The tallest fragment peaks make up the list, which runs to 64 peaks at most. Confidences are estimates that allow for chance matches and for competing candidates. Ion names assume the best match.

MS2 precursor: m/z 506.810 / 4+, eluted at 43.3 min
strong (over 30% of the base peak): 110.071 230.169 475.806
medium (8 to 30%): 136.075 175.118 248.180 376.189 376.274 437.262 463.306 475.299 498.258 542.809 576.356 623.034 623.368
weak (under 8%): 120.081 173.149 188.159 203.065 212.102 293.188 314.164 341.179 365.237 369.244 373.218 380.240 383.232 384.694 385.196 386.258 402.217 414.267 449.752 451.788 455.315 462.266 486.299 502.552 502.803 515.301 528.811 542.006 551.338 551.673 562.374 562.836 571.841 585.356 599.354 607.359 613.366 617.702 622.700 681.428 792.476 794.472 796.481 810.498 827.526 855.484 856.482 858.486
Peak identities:
m/z 175.118: y1 +R
m/z 373.218: y3 +PT
m/z 827.526: y5 +PK(tmt)
m/z 414.267: y5(2+)
m/z 576.356: y8(2+) +PNI
m/z 402.217: b2 +(tmt)-GD
m/z 380.240: b3(2+) +K(tmt)
m/z 437.262: b4(2+) +N
m/z 542.809: b6(2+) +PN
m/z 599.354: b7(2+) +I
m/z 551.338: b9(3+) +PK(tmt)
m/z 810.498: y5-NH3
m/z 856.482: b4-NH3
m/z 502.552: precursor-NH3(4+)
m/z 230.169: cleaved tag
m/z 502.803: precursor-NH3(4+) M+1
m/z 551.673: b9(3+) M+1
Sequence: (tmt)-GDK(tmt)NPNIPK(tmt)PTR (confident, 99%)
Modifications: a TMT 6/10/11-plex tag on the N-terminus, a TMT 6/10/11-plex tag on K3 and a TMT 6/10/11-plex tag on K9
Theoretical neutral mass: 2023.2147 Da
Matched intensity: 28%
Taxon: Mus musculus
Neutral mass: 2023.211 Da
Order not shown by the fragments: G1-D2, P5-N6, P8-K9, P10-T11

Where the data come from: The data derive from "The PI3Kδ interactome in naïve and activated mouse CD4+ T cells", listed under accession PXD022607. Sample source (organism): Mus musculus. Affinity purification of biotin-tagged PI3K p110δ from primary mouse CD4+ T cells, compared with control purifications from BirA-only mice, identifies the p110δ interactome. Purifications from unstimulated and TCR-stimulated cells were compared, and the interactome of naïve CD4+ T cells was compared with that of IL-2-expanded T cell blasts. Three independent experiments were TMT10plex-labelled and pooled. The sample: material: CD4+ T cell blasts; extract: streptavidin affinity purification; mixed: p110δ-AviTag vs control pull-down, unstimulated vs TCR-stimulated. The proteins had been digested by trypsin. Recorded with HCD fragmentation (instrument: Q Exactive Plus).